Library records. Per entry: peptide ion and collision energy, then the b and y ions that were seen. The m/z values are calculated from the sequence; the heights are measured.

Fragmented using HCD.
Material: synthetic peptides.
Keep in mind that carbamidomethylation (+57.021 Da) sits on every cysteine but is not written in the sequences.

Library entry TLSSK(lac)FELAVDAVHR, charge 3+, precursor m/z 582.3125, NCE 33
1. (156.593 19) "y2++"
2. (175.119 335) "y1"
3. (206.127 13) "y3++"
4. (215.139 526) "b2"
5. (241.645 23) "y4++"
6. (299.159 30) "y5++"
7. (302.171 58) "b3"
8. (312.178 225) "y2"
9. (348.693 64) "y6++"
10. (384.212 56) "y7++"
11. (411.246 133) "y3"
12. (440.754 39) "y8++"
13. (482.283 581) "y4"
14. (578.809 44) "y10++"
15. (589.319 30) "b5"
16. (597.310 939) "y5"
17. (678.867 60) "y11++"
18. (696.379 703) "y6"
19. (736.388 31) "b6"
20. (765.899 134) "y13++"
21. (767.416 1000) "y7"
22. (865.430 83) "b7"
23. (880.500 653) "y8"
24. (1009.543 512) "y9"
25. (1156.611 584) "y10"
26. (1356.727 21) "y11"

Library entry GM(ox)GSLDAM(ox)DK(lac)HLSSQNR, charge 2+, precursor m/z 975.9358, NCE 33
1. (175.119 204) "y1"
2. (205.064 154) "b2"
3. (262.086 75) "b3"
4. (289.162 124) "y2"
5. (349.118 59) "b4"
6. (417.220 96) "y3"
7. (504.252 388) "y4"
8. (521.275 37) "y8++"
9. (577.229 32) "b6"
10. (591.284 1000) "y5"
11. (687.825 70) "y11++"
12. (704.369 650) "y6"
13. (745.339 41) "y12++"
14. (841.427 689) "y7"
15. (873.907 37) "y15++"
16. (1041.544 392) "y8"
17. (1156.571 289) "y9"
18. (1303.606 62) "y10"
19. (1374.643 74) "y11"
20. (1489.670 34) "y12"

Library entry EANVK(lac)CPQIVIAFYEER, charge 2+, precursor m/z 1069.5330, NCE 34
1. (175.119 158) "y1"
2. (201.087 59) "b2"
3. (304.162 121) "y2"
4. (315.130 318) "b3"
5. (414.198 108) "b4"
6. (433.204 43) "y3"
7. (596.267 93) "y4"
8. (614.314 71) "b5"
9. (743.336 106) "y5"
10. (814.373 209) "y6"
11. (871.398 209) "b7"
12. (927.457 199) "y7"
13. (1026.526 252) "y8"
14. (1139.609 96) "y9"
15. (1267.668 42) "y10"
16. (1324.693 42) "b11"
17. (1364.721 1000) "y11"

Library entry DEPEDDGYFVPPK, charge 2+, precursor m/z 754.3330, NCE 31
1. (147.113 106) "y1"
2. (244.166 220) "y2"
3. (245.077 92) "b2"
4. (341.218 1000) "y3"
5. (342.130 138) "b3"
6. (440.287 27) "y4"
7. (519.251 8) "y9++"
8. (586.199 15) "b5"
9. (587.355 5) "y5"
10. (632.298 256) "y11++"
11. (750.419 12) "y6"
12. (807.440 31) "y7"
13. (921.311 21) "b8"
14. (922.467 15) "y8"
15. (1037.494 102) "y9"
16. (1068.379 2) "b9"
17. (1166.536 77) "y10"
18. (1263.589 94) "y11"